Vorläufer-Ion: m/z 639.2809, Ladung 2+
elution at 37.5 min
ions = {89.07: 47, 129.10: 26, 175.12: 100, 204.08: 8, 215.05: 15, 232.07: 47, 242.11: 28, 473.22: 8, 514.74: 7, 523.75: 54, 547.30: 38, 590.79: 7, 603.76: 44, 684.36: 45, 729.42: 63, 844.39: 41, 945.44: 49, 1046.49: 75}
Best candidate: AC[Carbamidomethyl]TTC[Carbamidomethyl]HC[Carbamidomethyl]IVR
Estimated probability: 0.99
Modified residues: carbamidomethylation on C2, carbamidomethylation on C5 and carbamidomethylation on C7
Bonds covered: 7 of 9
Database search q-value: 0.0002
Source protein: 2Fe-2S ferredoxin (fdx, Q88PK3)
Organism: Pseudomonas putida
Precursor neutral mass: 1276.547 Da
Stretches of unproven order: C7-V9
Fragment assignments:
- y1, 175.12
- y8, 1046.49
- y8 2+, 523.75
- y7, 945.44
- b2, 232.07
- y5, 684.36
- y9 2+, 603.76
- y6, 844.39
- y4, 547.30
- a2, 204.08
- y7 2+, 473.22
- y8-H2O 2+, 514.74

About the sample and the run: organism=Pseudomonas putida KT2440. The sample: strain: PaW85 (KT2440 isogenic); material: whole cells; genotype: wild type; medium: M9 glucose + casamino acids; time: mid-log phase. Proteolysis: trypsin. Data acquired on LTQ Orbitrap XL.